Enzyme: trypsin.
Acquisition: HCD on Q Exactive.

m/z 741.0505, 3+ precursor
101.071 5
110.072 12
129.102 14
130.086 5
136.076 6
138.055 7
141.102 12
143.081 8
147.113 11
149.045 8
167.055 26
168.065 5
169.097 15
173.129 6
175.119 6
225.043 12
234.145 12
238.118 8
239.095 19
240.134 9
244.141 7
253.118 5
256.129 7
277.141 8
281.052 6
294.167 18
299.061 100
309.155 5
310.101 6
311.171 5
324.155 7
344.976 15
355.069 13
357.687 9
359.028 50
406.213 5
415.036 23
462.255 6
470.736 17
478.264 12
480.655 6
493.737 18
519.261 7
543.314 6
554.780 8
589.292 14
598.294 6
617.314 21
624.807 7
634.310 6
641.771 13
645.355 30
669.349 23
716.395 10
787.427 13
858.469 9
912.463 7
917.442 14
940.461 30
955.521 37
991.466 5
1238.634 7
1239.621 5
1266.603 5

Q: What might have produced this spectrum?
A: HRPPEPPEPASAPAAAPTTQAK
Posterior probability: 99%

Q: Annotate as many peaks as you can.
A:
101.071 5 imm(Q)
110.072 12 imm(H)
129.102 14 y1-H2O
130.086 5 y1-NH3
136.076 6 none
138.055 7 none
141.102 12 none
143.081 8 none
147.113 11 y1
149.045 8 none
167.055 26 none
168.065 5 none
169.097 15 none
173.129 6 none
175.119 6 none
225.043 12 none
234.145 12 none
238.118 8 internal PAS-H2O
239.095 19 none
240.134 9 internal APA
244.141 7 none
253.118 5 none
256.129 7 internal PAS
277.141 8 b2-NH3
281.052 6 none
294.167 18 b2
299.061 100 none
309.155 5 none
310.101 6 none
311.171 5 internal APAA
324.155 7 internal PPE
344.976 15 none
355.069 13 none
357.687 9 b6++
359.028 50 none
406.213 5 b7++
415.036 23 none
462.255 6 none
470.736 17 b8++
478.264 12 y10++
480.655 6 none
493.737 18 none
519.261 7 b9++
543.314 6 none
554.780 8 b10++
589.292 14 b11-H2O++
598.294 6 b11++
617.314 21 b5
624.807 7 b12-H2O++
634.310 6 none
641.771 13 none
645.355 30 y6
669.349 23 none
716.395 10 y7
787.427 13 y8
858.469 9 y9
912.463 7 a8
917.442 14 none
940.461 30 b8
955.521 37 y10
991.466 5 none
1238.634 7 none
1239.621 5 none
1266.603 5 none

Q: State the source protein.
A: SD04973p (anon-WO0118547.91, Q960E4), residues 382 to 403 (not unique: other genes encoding it, 1).